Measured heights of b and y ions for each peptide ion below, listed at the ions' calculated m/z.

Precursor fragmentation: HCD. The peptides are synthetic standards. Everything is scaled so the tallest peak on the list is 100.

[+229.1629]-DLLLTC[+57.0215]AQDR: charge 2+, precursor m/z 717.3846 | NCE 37
1. Mz 175.119 Int 100 y1
2. Mz 290.146 Int 7 y2
3. Mz 345.197 Int 97 b1
4. Mz 418.204 Int 5 y3
5. Mz 458.281 Int 60 b2
6. Mz 489.242 Int 9 y4
7. Mz 571.365 Int 89 b3
8. Mz 649.272 Int 12 y5
9. Mz 684.449 Int 54 b4
10. Mz 750.320 Int 25 y6
11. Mz 785.497 Int 26 b5
12. Mz 863.404 Int 32 y7
13. Mz 945.528 Int 13 b6
14. Mz 976.488 Int 28 y8
15. Mz 1016.565 Int 10 b7
16. Mz 1089.572 Int 56 y9
17. Mz 1144.623 Int 3 b8
18. Mz 1259.650 Int 16 b9

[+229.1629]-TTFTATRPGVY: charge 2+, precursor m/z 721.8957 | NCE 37
1. Mz 182.081 Int 12 y1
2. Mz 281.150 Int 15 y2
3. Mz 331.218 Int 58 b1
4. Mz 432.266 Int 42 b2
5. Mz 435.224 Int 63 y4
6. Mz 504.787 Int 64 b7^2+
7. Mz 579.334 Int 65 b3
8. Mz 581.825 Int 25 b9^2+
9. Mz 591.325 Int 19 y5
10. Mz 631.359 Int 26 b10^2+
11. Mz 680.382 Int 84 b4
12. Mz 692.373 Int 21 y6
13. Mz 751.419 Int 90 b5
14. Mz 763.410 Int 31 y7
15. Mz 852.466 Int 45 b6
16. Mz 864.457 Int 49 y8
17. Mz 1011.526 Int 71 y9
18. Mz 1112.573 Int 100 y10

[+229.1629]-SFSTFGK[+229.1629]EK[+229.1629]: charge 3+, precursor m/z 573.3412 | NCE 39
1. Mz 317.202 Int 72 b1
2. Mz 376.276 Int 100 y1
3. Mz 431.792 Int 13 y3^2+
4. Mz 460.302 Int 26 y4^2+
5. Mz 464.271 Int 37 b2
6. Mz 505.318 Int 38 y2
7. Mz 533.837 Int 32 y5^2+
8. Mz 584.361 Int 28 y6^2+
9. Mz 607.353 Int 17 b7^2+
10. Mz 627.877 Int 53 y7^2+
11. Mz 652.350 Int 25 b4
12. Mz 671.874 Int 23 b8^2+
13. Mz 701.411 Int 42 y8^2+
14. Mz 799.419 Int 14 b5
15. Mz 856.440 Int 7 b6
16. Mz 919.598 Int 10 y4
17. Mz 1066.666 Int 7 y5
18. Mz 1254.746 Int 4 y7

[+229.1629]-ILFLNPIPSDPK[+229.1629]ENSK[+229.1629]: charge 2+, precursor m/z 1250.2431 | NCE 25
1. Mz 716.491 Int 33 b4
2. Mz 830.534 Int 50 b5
3. Mz 1040.671 Int 67 b7
4. Mz 1160.704 Int 100 y6
5. Mz 1339.782 Int 67 b10
6. Mz 1459.816 Int 50 y9
7. Mz 1669.953 Int 17 y11

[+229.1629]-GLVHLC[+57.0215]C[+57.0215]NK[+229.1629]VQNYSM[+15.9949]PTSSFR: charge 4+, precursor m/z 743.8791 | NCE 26
1. Mz 175.119 Int 17 y1
2. Mz 318.705 Int 45 b4^2+
3. Mz 347.680 Int 28 y6^2+
4. Mz 375.247 Int 24 b5^2+
5. Mz 409.219 Int 7 y3
6. Mz 421.197 Int 7 y7^2+
7. Mz 455.263 Int 21 b6^2+
8. Mz 496.251 Int 10 y4
9. Mz 499.344 Int 28 b3
10. Mz 514.288 Int 28 b9^3+
11. Mz 535.278 Int 10 b7^2+
12. Mz 547.311 Int 48 b10^3+
13. Mz 589.997 Int 48 b11^3+
14. Mz 592.299 Int 7 b8^2+
15. Mz 628.011 Int 34 b12^3+
16. Mz 636.403 Int 41 b4
17. Mz 682.366 Int 41 b13^3+
18. Mz 694.352 Int 100 y6
19. Mz 711.376 Int 41 b14^3+
20. Mz 760.388 Int 31 b15^3+
21. Mz 820.462 Int 14 b10^2+
22. Mz 841.387 Int 10 y7
23. Mz 884.492 Int 10 b11^2+
24. Mz 928.419 Int 17 y8
25. Mz 1112.511 Int 17 y16^2+
26. Mz 1169.053 Int 7 y17^2+
27. Mz 1205.526 Int 7 y10

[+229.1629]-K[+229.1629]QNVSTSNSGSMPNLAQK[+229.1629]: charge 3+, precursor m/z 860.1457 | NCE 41
1. Mz 294.218 Int 6 b1^2+
2. Mz 358.247 Int 14 b2^2+
3. Mz 376.276 Int 95 y1
4. Mz 415.268 Int 70 b3^2+
5. Mz 464.803 Int 41 b4^2+
6. Mz 504.334 Int 84 y2
7. Mz 508.319 Int 55 b5^2+
8. Mz 558.843 Int 41 b6^2+
9. Mz 575.371 Int 100 y3
10. Mz 587.428 Int 33 b1
11. Mz 602.359 Int 34 b7^2+
12. Mz 659.380 Int 56 b8^2+
13. Mz 688.456 Int 39 y4
14. Mz 702.896 Int 30 b9^2+
15. Mz 715.487 Int 17 b2
16. Mz 731.407 Int 41 b10^2+
17. Mz 774.923 Int 29 b11^2+
18. Mz 802.498 Int 29 y5
19. Mz 829.530 Int 40 b3
20. Mz 840.443 Int 4 b12^2+
21. Mz 899.551 Int 82 y6
22. Mz 928.598 Int 23 b4
23. Mz 1015.630 Int 17 b5
24. Mz 1030.592 Int 8 y7
25. Mz 1116.678 Int 7 b6
26. Mz 1174.645 Int 3 y9
27. Mz 1203.710 Int 6 b7
28. Mz 1261.677 Int 4 y10
29. Mz 1317.753 Int 9 b8
30. Mz 1375.720 Int 3 y11
31. Mz 1461.806 Int 5 b10
32. Mz 1548.838 Int 5 b11
33. Mz 1563.800 Int 2 y13

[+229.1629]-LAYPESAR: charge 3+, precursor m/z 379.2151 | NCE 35
1. Mz 175.119 Int 91 y1
2. Mz 246.156 Int 10 y2
3. Mz 280.145 Int 39 y5^2+
4. Mz 333.188 Int 67 y3
5. Mz 462.231 Int 80 y4
6. Mz 559.283 Int 100 y5
7. Mz 577.355 Int 18 b3
8. Mz 793.384 Int 3 y7

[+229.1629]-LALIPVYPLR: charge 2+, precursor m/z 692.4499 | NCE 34
1. Mz 175.119 Int 58 y1
2. Mz 288.203 Int 1 y2
3. Mz 343.254 Int 72 b1
4. Mz 385.256 Int 16 y3
5. Mz 414.291 Int 53 b2
6. Mz 527.375 Int 75 b3
7. Mz 548.319 Int 5 y4
8. Mz 640.460 Int 100 b4
9. Mz 647.388 Int 2 y5
10. Mz 737.512 Int 2 b5
11. Mz 744.440 Int 65 y6
12. Mz 836.581 Int 14 b6
13. Mz 857.524 Int 15 y7
14. Mz 970.608 Int 13 y8
15. Mz 999.644 Int 13 b7
16. Mz 1041.646 Int 28 y9
17. Mz 1209.781 Int 3 b9

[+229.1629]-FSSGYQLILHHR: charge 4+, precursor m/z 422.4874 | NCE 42
1. Mz 175.119 Int 100 y1
2. Mz 225.122 Int 37 y3^2+
3. Mz 281.664 Int 12 y4^2+
4. Mz 312.178 Int 73 y2
5. Mz 338.206 Int 14 y5^2+
6. Mz 377.239 Int 87 b1
7. Mz 394.748 Int 6 y6^2+
8. Mz 449.237 Int 71 y3
9. Mz 464.271 Int 52 b2
10. Mz 551.303 Int 39 b3
11. Mz 562.321 Int 77 y4
12. Mz 608.324 Int 79 b4
13. Mz 675.405 Int 38 y5
14. Mz 788.489 Int 13 y6

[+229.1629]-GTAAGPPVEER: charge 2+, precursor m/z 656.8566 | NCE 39
1. Mz 175.119 Int 79 y1
2. Mz 287.192 Int 18 b1
3. Mz 304.162 Int 95 y2
4. Mz 388.239 Int 23 b2
5. Mz 433.204 Int 5 y3
6. Mz 459.276 Int 34 b3
7. Mz 530.314 Int 39 b4
8. Mz 587.335 Int 100 b5
9. Mz 629.325 Int 4 y5
10. Mz 684.388 Int 10 b6
11. Mz 726.378 Int 14 y6
12. Mz 781.441 Int 2 b7
13. Mz 783.400 Int 17 y7
14. Mz 854.437 Int 11 y8
15. Mz 880.509 Int 13 b8
16. Mz 925.474 Int 10 y9
17. Mz 1009.552 Int 17 b9
18. Mz 1026.521 Int 6 y10
19. Mz 1138.594 Int 9 b10

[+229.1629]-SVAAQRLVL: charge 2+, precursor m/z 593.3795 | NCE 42
1. Mz 132.102 Int 5 y1
2. Mz 231.170 Int 12 y2
3. Mz 317.202 Int 40 b1
4. Mz 416.271 Int 37 b2
5. Mz 421.756 Int 61 b6^2+
6. Mz 478.298 Int 12 b7^2+
7. Mz 487.308 Int 100 b3
8. Mz 500.355 Int 6 y4
9. Mz 527.832 Int 9 b8^2+
10. Mz 558.345 Int 69 b4
11. Mz 628.414 Int 6 y5
12. Mz 686.403 Int 27 b5
13. Mz 699.451 Int 7 y6
14. Mz 770.488 Int 17 y7
15. Mz 869.557 Int 14 y8